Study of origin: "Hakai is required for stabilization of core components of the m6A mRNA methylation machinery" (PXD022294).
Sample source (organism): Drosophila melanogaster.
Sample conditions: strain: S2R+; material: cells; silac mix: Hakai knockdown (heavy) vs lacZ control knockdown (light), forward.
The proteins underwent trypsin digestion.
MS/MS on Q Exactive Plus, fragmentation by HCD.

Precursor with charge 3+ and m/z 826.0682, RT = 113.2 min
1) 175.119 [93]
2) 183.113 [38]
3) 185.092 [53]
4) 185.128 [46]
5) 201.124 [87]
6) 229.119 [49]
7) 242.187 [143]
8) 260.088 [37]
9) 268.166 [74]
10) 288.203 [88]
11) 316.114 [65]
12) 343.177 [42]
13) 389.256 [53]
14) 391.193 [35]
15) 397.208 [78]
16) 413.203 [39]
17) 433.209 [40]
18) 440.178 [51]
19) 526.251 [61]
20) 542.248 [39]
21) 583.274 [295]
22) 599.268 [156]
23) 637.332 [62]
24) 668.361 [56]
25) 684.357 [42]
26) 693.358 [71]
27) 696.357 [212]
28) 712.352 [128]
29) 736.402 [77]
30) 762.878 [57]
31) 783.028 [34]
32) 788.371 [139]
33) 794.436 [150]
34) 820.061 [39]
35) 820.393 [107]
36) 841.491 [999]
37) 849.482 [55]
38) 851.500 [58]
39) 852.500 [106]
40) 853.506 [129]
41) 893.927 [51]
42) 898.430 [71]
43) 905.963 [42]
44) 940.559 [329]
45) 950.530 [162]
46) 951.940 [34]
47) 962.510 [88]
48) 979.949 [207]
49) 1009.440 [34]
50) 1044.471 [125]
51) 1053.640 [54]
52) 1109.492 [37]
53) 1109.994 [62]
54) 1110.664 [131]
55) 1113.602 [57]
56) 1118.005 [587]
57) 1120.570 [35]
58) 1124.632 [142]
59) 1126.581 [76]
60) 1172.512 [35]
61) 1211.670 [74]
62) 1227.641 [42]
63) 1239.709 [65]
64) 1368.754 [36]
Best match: IKFEGDFDFEQANNKFEELR
Confidence: almost certain
Formula: C112H162N28O36 | Theoretical neutral mass: 2475.1707 Da | Error: +4.9 ppm | Share of listed intensity explained: 28% | Cleavages seen: 11 of 19 | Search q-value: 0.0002 | Taxon: Drosophila melanogaster | Neutral mass: 2475.183 Da | Residues the ladder does not order: G5-D6, F9-Q11, A12-K15, F16-E18
Fragment assignments:
175.119 → y1
242.187 → b2
288.203 → y2
389.256 → b3
693.358 → y5
762.878 → y12++
788.371 → y19+++
820.061 → p-H2O+++
820.393 → y13++
893.927 → y14++
979.949 → y16++
1044.471 → y17++
1109.492 → y18-NH3++
1109.994 → y18-NH3++ isotope
1118.005 → y18++
1120.570 → y9